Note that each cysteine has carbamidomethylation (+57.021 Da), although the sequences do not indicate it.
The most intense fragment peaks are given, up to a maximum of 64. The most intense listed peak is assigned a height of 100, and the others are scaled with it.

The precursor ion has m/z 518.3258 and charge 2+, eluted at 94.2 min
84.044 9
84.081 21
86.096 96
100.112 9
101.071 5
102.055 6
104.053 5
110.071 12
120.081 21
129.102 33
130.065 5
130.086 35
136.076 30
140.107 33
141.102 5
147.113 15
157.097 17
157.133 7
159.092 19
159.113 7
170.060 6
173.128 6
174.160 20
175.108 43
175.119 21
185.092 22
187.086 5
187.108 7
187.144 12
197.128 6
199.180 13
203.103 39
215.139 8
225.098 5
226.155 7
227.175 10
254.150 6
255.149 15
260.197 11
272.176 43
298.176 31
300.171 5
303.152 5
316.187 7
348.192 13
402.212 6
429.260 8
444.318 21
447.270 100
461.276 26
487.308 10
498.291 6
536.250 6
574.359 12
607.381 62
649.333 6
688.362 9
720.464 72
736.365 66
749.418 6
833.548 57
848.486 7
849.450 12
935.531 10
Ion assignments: 84.081 is immonium K-NH3, 86.096 is immonium L/I, 129.102 is y(1)-H2O, 130.086 is y(1)-NH3, 136.076 is immonium Y, 147.113 is y(1), 175.108 is a(2), 185.092 is b(2)-H2O, 187.144 is int. TI-CO, 197.128 is int. TI-H2O, 199.180 is int. IL-CO, 203.103 is b(2), 215.139 is int. TI, 227.175 is int. IL, 260.197 is y(2), 298.176 is b(3)-H2O, 316.187 is b(3), 348.192 is int. YK(prop), 444.318 is y(3), 461.276 is int. LYK(prop), 574.359 is int. ILYK(prop), 607.381 is y(4), 720.464 is y(5), 833.548 is y(6)
Assignment: TTILYK(prop)LK - 0.90
Calculated monoisotopic mass: 1034.6376 Da
Precursor mass error: -0.5 ppm
Explained intensity: 55%

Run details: The study's record names Escherichia coli and Homo sapiens. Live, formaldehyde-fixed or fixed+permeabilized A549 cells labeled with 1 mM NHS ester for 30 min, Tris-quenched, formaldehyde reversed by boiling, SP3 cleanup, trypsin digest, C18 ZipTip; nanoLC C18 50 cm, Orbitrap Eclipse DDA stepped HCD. Experimental condition: strain: A549; material: cells; treatment: 4% formaldehyde fixation; dose: 1 mM labeling reagent; time: 30 min labeling; medium: Ham's F-12K with 10% FBS. Cleaved with trypsin. Tandem mass spectra were obtained on Orbitrap Eclipse by means of HCD fragmentation.